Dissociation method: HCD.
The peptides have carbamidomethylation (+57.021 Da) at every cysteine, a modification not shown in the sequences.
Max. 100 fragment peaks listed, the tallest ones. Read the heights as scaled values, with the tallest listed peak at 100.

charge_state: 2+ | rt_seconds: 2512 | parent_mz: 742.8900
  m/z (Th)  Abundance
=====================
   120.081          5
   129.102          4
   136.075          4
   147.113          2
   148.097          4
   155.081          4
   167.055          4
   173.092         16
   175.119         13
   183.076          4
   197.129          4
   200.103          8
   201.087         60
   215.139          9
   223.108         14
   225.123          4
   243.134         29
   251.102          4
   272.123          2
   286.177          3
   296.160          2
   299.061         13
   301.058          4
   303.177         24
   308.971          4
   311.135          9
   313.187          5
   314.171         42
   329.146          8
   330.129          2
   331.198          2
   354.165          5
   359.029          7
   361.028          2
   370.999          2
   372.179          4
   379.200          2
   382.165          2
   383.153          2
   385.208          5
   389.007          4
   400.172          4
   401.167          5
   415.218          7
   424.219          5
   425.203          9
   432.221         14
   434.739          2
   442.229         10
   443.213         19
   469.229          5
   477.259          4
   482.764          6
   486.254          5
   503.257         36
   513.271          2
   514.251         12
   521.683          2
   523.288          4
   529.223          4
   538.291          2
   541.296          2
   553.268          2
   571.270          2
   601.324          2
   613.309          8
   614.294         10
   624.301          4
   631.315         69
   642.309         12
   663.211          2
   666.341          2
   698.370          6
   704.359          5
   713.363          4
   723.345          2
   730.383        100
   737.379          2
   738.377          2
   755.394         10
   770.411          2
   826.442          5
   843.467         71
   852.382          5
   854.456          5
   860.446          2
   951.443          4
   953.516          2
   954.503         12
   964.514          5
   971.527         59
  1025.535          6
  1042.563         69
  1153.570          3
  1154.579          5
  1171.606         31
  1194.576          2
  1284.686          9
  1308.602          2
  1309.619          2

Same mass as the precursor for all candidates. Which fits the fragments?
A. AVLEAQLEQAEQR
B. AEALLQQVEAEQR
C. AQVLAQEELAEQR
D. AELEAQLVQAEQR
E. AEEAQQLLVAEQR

D fits best. b and y ions that find a matching peak: 6 for A, 8 for B, 5 for C, 18 for D and 9 for E.

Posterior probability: 99%
What each peak is: 730.383 -> y6; 843.467 -> y7; 631.315 -> y5; 1042.563 -> y9; 201.087 -> b2; 971.527 -> y8; 314.171 -> b3; 503.257 -> y4; 1171.606 -> y10; 243.134 -> EL internal; 303.177 -> y2; 443.213 -> b4; 173.092 -> a2; 432.221 -> y3; 175.119 -> y1; 514.251 -> b5; 954.503 -> y8-NH3; 642.309 -> b6; 614.294 -> y5-NH3; 442.229 -> LEAQ internal; 755.394 -> b7; 1284.686 -> y11; 215.139 -> EL-CO internal; 425.203 -> b4-H2O; 311.135 -> EAQ-H2O internal; 613.309 -> y5-H2O; 200.103 -> AQ internal; 329.146 -> EAQ internal; 415.218 -> a4; 698.370 -> y12-H2O++; 1025.535 -> y9-NH3; 826.442 -> y7-NH3; 486.254 -> a5; 354.165 -> ELE-H2O internal; 964.514 -> b9-H2O; 1154.579 -> y10-NH3; 313.187 -> AQL internal; 854.456 -> b8; 225.123 -> EL-H2O internal; 477.259 -> y8-H2O++; 713.363 -> y6-NH3; 372.179 -> ELE internal; 624.301 -> b6-H2O; 183.076 -> b2-H2O; 286.177 -> a3; 296.160 -> b3-H2O; 953.516 -> y8-H2O; 513.271 -> y9-NH3++; 737.379 -> b7-H2O